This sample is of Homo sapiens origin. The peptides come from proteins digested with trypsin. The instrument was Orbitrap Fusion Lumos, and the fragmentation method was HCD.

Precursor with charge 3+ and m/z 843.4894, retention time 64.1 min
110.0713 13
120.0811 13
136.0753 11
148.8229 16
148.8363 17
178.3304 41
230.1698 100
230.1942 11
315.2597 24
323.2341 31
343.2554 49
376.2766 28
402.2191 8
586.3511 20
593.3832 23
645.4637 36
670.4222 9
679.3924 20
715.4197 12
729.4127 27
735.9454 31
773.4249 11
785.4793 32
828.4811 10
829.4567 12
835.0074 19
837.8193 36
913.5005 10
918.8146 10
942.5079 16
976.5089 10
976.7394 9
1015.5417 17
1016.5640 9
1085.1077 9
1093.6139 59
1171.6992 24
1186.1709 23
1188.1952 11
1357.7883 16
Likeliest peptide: (tmt)-LPMNK(tmt)EWPSNLDLRK(tmt) - 90%
Elemental formula: C106[13C]12H193N26[15N]3O29S
Mass error: -3.5 ppm
Backbone bonds with an ion: 5 of 14
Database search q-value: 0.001
From protein: Carbamoyl-phosphate synthase [ammonia], mitochondrial (CPS1, P31327)
Organism: Homo sapiens
Precursor neutral mass: 2527.446 Da
Residues the ladder does not order: P2-E6, P8-D12, L13-R14
Explained peaks:
110.0713 13 n/a
120.0811 13 n/a
136.0753 11 n/a
148.8229 16 n/a
148.8363 17 n/a
178.3304 41 n/a
230.1698 100 tag ion
230.1942 11 n/a
315.2597 24 a1
323.2341 31 y3^2+
343.2554 49 b1
376.2766 28 y1
402.2191 8 n/a
586.3511 20 b6^2+
593.3832 23 n/a
645.4637 36 y3
670.4222 9 n/a
679.3924 20 b7^2+
715.4197 12 n/a
729.4127 27 y14^3+
735.9454 31 n/a
773.4249 11 n/a
785.4793 32 n/a
828.4811 10 n/a
829.4567 12 n/a
835.0074 19 n/a
837.8193 36 precursor-NH3^3+
913.5005 10 n/a
918.8146 10 n/a
942.5079 16 b12^2+
976.5089 10 n/a
976.7394 9 n/a
1015.5417 17 n/a
1016.5640 9 n/a
1085.1077 9 y14-NH3^2+
1093.6139 59 y14^2+
1171.6992 24 b6
1186.1709 23 n/a
1188.1952 11 n/a
1357.7883 16 b7